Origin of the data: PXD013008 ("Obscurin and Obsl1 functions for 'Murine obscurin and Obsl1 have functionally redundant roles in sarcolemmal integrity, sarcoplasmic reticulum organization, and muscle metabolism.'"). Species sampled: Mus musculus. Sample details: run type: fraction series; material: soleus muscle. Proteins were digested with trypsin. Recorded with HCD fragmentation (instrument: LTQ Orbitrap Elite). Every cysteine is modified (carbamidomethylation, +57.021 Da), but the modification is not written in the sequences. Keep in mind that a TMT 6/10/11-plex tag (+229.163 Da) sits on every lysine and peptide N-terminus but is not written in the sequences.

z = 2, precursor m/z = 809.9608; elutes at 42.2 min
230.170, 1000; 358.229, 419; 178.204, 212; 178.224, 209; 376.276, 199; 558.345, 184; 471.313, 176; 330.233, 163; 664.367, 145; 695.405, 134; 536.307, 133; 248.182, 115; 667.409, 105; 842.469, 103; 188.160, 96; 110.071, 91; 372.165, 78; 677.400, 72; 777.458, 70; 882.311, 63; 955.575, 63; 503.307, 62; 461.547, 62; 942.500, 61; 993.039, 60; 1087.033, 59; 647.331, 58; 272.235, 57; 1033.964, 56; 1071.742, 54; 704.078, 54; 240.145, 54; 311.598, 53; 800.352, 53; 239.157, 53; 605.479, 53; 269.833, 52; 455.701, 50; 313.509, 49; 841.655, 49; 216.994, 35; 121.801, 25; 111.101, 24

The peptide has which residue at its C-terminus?
K, lysine.

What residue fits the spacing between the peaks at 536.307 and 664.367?
The spacing comes out at 128.060. That corresponds to glutamine (Q), residue mass 128.059.

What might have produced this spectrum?
QLSHFLQCK
Conf.: near certain, 99%

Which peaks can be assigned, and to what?
imm H 110.071; cleaved tag 230.170; a1+ 330.233; b1+ 358.229; SHF internal 372.165; y1+ 376.276; b2+ 471.313; y2+ 536.307; b3+ 558.345; y3+ 664.367; a4+ 667.409; b4-H2O+ 677.400; b4+ 695.405; b5+ 842.469

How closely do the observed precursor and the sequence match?
The deviation from the calculated m/z of 809.9606 is +0.2 ppm.

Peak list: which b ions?
b1, b2, b3, b4 and b5.